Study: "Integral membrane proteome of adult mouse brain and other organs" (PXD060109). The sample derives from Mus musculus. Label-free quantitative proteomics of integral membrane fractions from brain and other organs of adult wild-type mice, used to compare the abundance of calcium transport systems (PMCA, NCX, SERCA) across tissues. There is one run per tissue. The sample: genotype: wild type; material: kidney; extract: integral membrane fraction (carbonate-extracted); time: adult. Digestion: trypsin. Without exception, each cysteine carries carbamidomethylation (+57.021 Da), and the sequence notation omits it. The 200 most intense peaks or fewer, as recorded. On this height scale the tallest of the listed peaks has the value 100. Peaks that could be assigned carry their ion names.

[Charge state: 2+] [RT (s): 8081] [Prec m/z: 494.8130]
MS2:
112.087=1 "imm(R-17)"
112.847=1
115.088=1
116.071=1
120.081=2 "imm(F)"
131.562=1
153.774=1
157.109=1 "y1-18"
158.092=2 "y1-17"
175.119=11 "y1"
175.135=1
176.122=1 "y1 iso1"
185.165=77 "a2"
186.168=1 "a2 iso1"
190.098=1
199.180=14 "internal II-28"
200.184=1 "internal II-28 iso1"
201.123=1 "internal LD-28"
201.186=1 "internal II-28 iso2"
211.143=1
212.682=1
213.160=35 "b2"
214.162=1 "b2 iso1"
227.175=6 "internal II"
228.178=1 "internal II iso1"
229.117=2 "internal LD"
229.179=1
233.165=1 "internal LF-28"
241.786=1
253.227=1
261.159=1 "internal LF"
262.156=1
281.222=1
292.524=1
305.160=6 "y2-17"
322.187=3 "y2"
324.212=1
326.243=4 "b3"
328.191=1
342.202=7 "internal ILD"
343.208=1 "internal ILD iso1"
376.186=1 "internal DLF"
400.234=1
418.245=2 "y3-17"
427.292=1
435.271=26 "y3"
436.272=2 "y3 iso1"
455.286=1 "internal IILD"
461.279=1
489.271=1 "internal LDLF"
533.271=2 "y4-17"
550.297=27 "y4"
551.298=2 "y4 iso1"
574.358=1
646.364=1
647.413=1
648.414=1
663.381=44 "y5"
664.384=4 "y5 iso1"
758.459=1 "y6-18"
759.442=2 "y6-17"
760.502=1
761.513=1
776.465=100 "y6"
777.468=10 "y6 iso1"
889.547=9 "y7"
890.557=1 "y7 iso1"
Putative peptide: VIILDLFR (99%)
Formula: C48H81N11O11
Monoisotopic mass: 987.6117 Da
Precursor mass error: -0.3 ppm
Bond coverage: 7 of 7
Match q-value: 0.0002
Protein: Solute carrier family 22 member 4 (Slc22a4, Q9Z306)